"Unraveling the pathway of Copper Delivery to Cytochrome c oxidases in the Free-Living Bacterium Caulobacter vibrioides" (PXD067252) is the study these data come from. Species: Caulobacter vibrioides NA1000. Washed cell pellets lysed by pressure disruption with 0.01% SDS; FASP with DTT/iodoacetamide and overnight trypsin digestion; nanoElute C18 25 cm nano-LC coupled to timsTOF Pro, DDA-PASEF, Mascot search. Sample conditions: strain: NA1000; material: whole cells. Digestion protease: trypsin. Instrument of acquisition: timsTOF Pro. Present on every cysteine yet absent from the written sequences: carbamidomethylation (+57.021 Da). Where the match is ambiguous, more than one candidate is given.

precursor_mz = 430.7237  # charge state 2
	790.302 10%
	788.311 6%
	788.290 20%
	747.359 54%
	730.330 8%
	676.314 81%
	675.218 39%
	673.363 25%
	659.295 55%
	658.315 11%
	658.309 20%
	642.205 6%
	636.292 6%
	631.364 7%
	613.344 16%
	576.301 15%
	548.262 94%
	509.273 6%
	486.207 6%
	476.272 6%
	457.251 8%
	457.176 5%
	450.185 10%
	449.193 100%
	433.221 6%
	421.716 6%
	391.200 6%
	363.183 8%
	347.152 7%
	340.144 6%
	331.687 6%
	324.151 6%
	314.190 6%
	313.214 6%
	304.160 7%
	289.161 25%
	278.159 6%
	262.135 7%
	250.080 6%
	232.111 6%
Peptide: LAQVCGGR (0.99)
Theoretical neutral mass: 859.4334 Da; Mass error: -0.7 ppm; Matched intensity: 58%; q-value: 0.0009; Taxon: Caulobacter vibrioides; Neutral mass: 859.433 Da; Residues the ladder does not order: G6-R8
Matched peaks: y3+ (289.161); y4+ (449.193); y5+ (548.262); y6+ (676.314); y7+ (747.359); y6-NH3+ (659.295); y7-NH3+ (730.330); prec-H2O++ (421.716)